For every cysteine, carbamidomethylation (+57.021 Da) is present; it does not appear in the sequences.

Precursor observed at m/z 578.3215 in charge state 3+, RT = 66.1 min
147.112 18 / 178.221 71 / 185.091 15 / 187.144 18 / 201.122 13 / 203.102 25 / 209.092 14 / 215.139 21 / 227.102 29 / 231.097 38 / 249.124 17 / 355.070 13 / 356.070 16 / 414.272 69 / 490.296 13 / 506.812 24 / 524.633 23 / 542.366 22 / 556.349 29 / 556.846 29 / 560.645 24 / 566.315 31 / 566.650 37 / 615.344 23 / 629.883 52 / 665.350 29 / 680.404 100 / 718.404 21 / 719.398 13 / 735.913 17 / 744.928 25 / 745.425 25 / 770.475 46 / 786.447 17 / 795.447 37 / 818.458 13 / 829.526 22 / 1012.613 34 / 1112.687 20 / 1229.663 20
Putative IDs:
1. [Acetyl]-TTETFVK[GG]DIKPGLK (confidence 99%)
Modifications: acetylation on the N-terminus and a diglycine remnant of ubiquitin on K7
Chemical formula: C78H129N19O25
Calculated monoisotopic mass: 1731.9407 Da
Error: +1.1 ppm
Intensity explained: 58%
Bonds covered: 10 of 13
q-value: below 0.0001
From protein: SOSS complex subunit B1 (NABP2, Q9BQ15)
Position in protein: 2-15
Observed mass: 1731.943 Da
Order not shown by the fragments: D8-I9, P11-L13
Fragment matches: 147.112 y1, 203.102 internal-TE-CO, 227.102 b2-H2O, 231.097 internal-TE, 249.124 internal-TF, 414.272 y4, 506.812 y8 2+, 542.366 y5, 556.349 y9 2+, 556.846 y9 2+ M+1, 629.883 y10 2+, 680.404 y11 2+, 735.913 y12-H2O 2+, 744.928 y12 2+, 745.425 y12 2+ M+1, 770.475 y7, 786.447 y13-H2O 2+, 795.447 y13 2+, 1012.613 y8

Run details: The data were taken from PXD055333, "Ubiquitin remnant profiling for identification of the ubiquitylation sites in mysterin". The origin of the sample is Homo sapiens. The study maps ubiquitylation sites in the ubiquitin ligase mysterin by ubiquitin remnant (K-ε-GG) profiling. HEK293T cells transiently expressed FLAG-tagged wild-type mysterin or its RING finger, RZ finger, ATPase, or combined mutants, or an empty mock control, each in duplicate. The sample: strain: HEK293T; material: cells; genotype: mysterin RZ finger mutant (H4509A) overexpression; extract: K-ε-GG ubiquitin remnant peptide enrichment. Digest: trypsin. Acquisition: HCD on Orbitrap Fusion Lumos.